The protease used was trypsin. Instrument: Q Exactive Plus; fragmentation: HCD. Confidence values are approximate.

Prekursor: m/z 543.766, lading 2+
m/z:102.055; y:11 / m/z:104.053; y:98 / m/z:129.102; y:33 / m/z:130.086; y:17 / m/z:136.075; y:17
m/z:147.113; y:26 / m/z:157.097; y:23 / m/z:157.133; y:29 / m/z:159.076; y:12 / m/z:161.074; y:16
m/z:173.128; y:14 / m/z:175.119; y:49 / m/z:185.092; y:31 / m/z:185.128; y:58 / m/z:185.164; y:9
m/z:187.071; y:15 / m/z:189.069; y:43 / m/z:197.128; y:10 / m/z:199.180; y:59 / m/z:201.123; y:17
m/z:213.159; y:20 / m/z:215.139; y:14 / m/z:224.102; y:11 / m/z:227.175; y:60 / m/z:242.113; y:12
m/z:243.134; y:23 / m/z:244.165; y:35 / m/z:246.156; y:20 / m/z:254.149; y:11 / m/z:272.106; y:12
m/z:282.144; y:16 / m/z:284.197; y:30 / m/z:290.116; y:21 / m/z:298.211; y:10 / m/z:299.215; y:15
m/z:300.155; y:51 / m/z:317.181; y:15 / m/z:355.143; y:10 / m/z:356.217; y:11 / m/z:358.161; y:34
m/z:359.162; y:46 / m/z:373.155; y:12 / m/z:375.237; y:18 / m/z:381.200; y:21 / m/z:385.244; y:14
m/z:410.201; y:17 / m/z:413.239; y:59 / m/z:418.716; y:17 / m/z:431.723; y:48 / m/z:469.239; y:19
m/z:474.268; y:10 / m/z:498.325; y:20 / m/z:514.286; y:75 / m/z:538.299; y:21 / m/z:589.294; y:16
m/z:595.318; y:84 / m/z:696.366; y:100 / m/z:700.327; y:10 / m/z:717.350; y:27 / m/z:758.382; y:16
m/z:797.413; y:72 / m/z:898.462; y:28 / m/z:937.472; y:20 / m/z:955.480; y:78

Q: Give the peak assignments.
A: 175.119 = y(1); 375.237 = y(3); 538.299 = y(4); 595.318 = y(5); 696.366 = y(6); 797.413 = y(7); 898.462 = y(8); 955.480 = y(9); 189.069 = b(2); 290.116 = b(3); 937.472 = y(9)-H2O; 469.239 = y(9)-H2O++; 272.106 = b(3)-H2O; 373.155 = b(4)-H2O; 161.074 = a(2); 104.053 = imm. M; 136.075 = imm. Y

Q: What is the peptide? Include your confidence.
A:
- MGTTTGYTVR, 99%

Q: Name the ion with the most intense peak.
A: The peak at m/z 696.366 is y(6): the last 6 residues (TGYTVR), charge 1+.

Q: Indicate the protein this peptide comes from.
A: Large ribosomal subunit protein uL23c (rpl23, A0A2Z6DTB6), residues 62 to 71.